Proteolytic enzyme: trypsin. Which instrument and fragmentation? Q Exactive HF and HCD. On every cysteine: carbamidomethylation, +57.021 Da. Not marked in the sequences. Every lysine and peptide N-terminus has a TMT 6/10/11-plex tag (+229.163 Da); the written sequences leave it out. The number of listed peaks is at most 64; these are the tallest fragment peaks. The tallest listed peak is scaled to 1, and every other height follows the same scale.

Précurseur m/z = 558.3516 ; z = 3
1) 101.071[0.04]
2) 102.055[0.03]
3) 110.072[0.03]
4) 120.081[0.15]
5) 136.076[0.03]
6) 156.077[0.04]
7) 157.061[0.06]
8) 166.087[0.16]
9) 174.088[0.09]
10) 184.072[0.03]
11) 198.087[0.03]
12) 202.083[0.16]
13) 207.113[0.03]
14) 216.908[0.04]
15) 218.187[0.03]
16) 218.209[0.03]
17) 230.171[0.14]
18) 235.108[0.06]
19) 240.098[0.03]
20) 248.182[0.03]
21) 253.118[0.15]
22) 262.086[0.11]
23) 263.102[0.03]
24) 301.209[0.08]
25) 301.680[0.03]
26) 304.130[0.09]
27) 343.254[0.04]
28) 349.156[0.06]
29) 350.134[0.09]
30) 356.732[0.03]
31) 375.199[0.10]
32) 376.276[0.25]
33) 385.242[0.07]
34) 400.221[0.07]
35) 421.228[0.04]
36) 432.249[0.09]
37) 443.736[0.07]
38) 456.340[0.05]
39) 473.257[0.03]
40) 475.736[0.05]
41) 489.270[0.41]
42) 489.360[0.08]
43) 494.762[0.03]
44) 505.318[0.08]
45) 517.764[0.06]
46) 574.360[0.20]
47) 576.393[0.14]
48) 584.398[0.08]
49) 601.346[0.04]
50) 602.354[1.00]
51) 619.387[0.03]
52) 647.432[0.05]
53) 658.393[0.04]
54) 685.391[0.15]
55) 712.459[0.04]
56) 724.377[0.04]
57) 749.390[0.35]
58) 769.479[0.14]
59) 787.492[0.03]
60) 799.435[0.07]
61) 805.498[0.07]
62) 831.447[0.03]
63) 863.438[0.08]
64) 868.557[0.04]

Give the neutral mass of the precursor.
The expression (m/z − 1.00728) × 3 evaluates to 1672.033 Da.

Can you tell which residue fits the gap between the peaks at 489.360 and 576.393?
The observed gap, 87.033, agrees with the residue mass of serine (S), 87.032.

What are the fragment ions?
376.276 → y1
576.393 → y3
769.479 → b5
230.171 → intact tag
489.360 → y2
584.398 → b3
805.498 → y6
647.432 → y4
456.340 → b2
343.254 → b1
712.459 → b4
101.071 → imm. Q
868.557 → b6
787.492 → y6-H2O

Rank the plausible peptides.
LLQQGVGTASIK
Probability correct: 99%

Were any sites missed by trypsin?
It has none.

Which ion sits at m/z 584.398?
Identity of m/z 584.398: b3 - the first 3 residues (LLQ), charge 1+.

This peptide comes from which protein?
GATA zinc finger domain containing 2A (Gatad2a, A0ABK0LDI1), residues 477 to 488.

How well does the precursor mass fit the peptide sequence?
Theoretical m/z = 558.3502, thus error = +2.4 ppm.